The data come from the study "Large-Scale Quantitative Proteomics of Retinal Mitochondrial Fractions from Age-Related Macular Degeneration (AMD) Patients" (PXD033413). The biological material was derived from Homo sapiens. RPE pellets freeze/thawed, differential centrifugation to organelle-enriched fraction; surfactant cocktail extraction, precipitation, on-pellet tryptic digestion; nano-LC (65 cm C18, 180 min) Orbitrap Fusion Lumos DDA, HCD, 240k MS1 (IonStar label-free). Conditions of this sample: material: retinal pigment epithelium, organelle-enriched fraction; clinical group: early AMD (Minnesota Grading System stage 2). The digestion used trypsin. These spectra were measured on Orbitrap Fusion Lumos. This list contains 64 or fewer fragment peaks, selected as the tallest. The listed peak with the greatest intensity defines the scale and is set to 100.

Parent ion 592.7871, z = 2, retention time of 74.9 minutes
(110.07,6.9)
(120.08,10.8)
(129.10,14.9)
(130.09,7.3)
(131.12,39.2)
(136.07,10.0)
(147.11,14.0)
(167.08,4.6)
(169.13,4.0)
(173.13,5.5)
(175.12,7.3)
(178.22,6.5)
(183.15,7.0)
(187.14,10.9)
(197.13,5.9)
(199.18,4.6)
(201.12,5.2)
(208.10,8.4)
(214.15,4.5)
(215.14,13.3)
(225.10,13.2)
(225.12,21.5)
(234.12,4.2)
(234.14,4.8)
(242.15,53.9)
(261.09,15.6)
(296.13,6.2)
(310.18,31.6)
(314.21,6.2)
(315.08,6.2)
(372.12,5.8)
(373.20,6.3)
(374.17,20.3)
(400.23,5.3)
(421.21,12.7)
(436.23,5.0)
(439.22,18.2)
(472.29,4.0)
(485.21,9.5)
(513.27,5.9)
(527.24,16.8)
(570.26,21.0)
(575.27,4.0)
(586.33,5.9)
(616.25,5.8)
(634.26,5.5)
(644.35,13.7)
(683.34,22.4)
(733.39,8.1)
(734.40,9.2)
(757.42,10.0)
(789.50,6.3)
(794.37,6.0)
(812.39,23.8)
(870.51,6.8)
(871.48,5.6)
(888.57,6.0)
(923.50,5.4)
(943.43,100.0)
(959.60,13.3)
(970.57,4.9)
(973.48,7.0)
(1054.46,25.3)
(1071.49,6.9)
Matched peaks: y1+ at 147.11, y2+ at 310.18, y3+ at 439.22, y4+ at 570.26, y5+ at 683.34, y6+ at 812.39, y7+ at 943.43, y8+ at 1071.49, b2+ at 242.15, y1-H2O+ at 129.10, y1-NH3+ at 130.09, y3-H2O+ at 421.21, y6-H2O+ at 794.37, y8-NH3+ at 1054.46, y8-H2O++ at 527.24, b2-NH3+ at 225.12, b4-NH3+ at 485.21, a2+ at 214.15, internal ME at 261.09, internal MEL at 374.17, imm Y at 136.07
Sequence: LQMELMEYK
Reliability: 99%
Modified residues: none | Elemental formula: C52H85N11O16S2 | Precursor mass error: -1.7 ppm | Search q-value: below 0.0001 | Observed mass: 1183.560 Da | Residues the ladder does not order: none